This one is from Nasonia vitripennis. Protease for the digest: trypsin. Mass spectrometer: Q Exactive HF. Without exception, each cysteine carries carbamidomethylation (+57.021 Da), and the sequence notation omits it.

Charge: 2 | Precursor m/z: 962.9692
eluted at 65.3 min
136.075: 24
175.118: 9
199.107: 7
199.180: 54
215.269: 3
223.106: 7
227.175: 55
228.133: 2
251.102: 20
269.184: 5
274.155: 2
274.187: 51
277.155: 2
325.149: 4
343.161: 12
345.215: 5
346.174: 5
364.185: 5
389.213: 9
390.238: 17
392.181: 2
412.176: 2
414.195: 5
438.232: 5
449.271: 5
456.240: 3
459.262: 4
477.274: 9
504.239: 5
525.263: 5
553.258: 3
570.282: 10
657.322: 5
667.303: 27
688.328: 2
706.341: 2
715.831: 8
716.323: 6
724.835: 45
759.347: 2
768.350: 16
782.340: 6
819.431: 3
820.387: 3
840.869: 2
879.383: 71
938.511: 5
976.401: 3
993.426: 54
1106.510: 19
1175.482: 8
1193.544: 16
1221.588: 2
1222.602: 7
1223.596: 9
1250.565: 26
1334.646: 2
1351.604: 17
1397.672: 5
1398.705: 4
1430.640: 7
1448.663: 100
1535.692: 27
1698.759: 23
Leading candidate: LIYSPTGSINPDYDDVR, 0.99
Formula: C85H129N21O30
Monoisotopic mass: 1923.9214 Da
Cleavages seen: 14 of 16
Precursor neutral mass: 1923.924 Da
Residues whose order the peaks leave open: P11-D12
Labelled peaks:
136.075,imm Y
175.118,y1
199.107,internal-PT
199.180,a2
223.106,internal-YS-CO
227.175,b2
228.133,internal-IN
251.102,internal-YS
274.187,y2
277.155,internal-IY
343.161,internal-SPTG
346.174,internal-IYS-H2O
364.185,internal-IYS
389.213,y3
390.238,b3
459.262,b4-H2O
477.274,b4
504.239,y4
667.303,y5
715.831,y13-H2O 2+
716.323,y13-NH3 2+
724.835,y13 2+
759.347,y14-H2O 2+
768.350,y14 2+
819.431,b8
840.869,y15-H2O 2+
879.383,y7
976.401,y8-NH3
993.426,y8
1106.510,y9
1193.544,y10
1250.565,y11
1351.604,y12
1430.640,y13-H2O
1448.663,y13
1535.692,y14
1698.759,y15